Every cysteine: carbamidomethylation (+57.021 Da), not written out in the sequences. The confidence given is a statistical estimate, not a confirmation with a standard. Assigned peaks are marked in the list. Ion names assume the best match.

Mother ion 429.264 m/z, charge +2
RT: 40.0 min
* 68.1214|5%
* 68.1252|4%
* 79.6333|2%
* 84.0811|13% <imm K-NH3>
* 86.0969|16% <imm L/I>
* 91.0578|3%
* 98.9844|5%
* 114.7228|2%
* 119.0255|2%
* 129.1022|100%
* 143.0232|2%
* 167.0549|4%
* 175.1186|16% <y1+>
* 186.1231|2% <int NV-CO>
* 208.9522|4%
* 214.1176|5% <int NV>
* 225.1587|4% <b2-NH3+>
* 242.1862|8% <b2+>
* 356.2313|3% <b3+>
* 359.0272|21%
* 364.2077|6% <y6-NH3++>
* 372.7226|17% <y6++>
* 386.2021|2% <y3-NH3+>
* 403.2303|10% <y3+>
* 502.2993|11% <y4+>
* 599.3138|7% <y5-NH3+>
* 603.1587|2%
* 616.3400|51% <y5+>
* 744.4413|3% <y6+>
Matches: {"LKNVLDR": "99%"}
Modified residues: none
Calculated mass: 856.5131 Da
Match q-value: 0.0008

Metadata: The study covers Leishmania tarentolae and Trypanosoma cruzi cruzi. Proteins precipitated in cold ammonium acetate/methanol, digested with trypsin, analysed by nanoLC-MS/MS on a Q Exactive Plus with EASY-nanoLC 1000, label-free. Proteins were digested with trypsin.